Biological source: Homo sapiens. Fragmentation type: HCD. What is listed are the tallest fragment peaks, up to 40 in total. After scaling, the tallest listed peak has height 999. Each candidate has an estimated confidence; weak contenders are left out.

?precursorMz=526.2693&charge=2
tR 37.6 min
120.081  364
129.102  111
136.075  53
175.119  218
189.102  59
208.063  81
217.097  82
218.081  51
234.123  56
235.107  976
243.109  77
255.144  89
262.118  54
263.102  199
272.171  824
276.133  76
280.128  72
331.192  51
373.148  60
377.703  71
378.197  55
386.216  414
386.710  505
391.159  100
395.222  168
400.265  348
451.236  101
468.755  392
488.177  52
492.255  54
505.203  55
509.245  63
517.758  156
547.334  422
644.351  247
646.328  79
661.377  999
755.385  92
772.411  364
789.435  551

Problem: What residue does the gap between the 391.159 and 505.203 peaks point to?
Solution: A residue mass of 114.043, that of asparagine (N), matches the observed gap of 114.044.

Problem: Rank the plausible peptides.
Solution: N[Deamidated]FQNFKPR, 99%

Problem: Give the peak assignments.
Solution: 120.081 [imm(F)], 175.119 [y1], 234.123 [internal-NF-CO], 235.107 [a2], 243.109 [internal-QN], 255.144 [y2-NH3], 262.118 [internal-NF], 263.102 [b2], 272.171 [y2], 276.133 [internal-FQ], 331.192 [y5^2], 373.148 [b3-H2O], 386.710 [y6-NH3^2], 391.159 [b3], 395.222 [y6^2], 400.265 [y3], 468.755 [y7^2], 488.177 [b4-NH3], 505.203 [b4], 517.758 [p-NH3^2], 547.334 [y4], 644.351 [y5-NH3], 661.377 [y5], 772.411 [y6-NH3], 789.435 [y6]

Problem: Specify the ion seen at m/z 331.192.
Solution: For m/z 331.192, the assignment is y5^2: the last 5 residues (NFKPR), charge 2+.

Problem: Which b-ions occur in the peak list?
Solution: b2, b3 and b4.

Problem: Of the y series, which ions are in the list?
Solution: y1, y2, y3, y4, y5, y6 and y7.